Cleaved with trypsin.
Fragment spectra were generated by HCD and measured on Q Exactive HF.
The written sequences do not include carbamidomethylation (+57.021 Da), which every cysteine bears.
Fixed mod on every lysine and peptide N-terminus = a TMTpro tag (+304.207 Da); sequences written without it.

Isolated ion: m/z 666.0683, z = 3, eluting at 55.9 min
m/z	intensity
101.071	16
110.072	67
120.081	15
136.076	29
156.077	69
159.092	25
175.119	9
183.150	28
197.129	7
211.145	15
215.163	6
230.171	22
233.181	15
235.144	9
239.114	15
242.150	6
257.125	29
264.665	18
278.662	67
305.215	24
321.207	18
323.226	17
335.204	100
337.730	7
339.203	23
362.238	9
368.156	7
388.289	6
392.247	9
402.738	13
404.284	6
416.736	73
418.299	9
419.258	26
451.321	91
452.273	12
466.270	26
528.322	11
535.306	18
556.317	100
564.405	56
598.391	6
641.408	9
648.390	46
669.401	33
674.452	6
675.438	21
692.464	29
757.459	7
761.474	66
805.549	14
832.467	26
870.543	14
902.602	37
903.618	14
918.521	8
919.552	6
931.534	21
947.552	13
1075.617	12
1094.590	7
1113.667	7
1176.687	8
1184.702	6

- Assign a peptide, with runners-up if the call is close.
  NHLYVYPLQLK (confidence 0.99)

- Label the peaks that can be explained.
    556.317 b2
  335.204 b3^2
  451.321 y1
  416.736 b4^2
  110.072 immonium H
  278.662 b2^2
  564.405 y2
  902.602 y5
  669.401 b3
  692.464 y3
  136.076 immonium Y
  183.150 internal PL-28
  419.258 b1
  832.467 b4
  466.270 b5^2
  305.215 intact tag
  339.203 internal PLQ
  675.438 y3-17
  931.534 b5
  101.071 immonium Q
  211.145 internal PL
  805.549 y4
  528.322 a2
  641.408 a3
  1094.590 b6
  674.452 y3-18
  242.150 internal LQ

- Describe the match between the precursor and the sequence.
  Theoretical m/z 666.0674; mass error +1.4 ppm.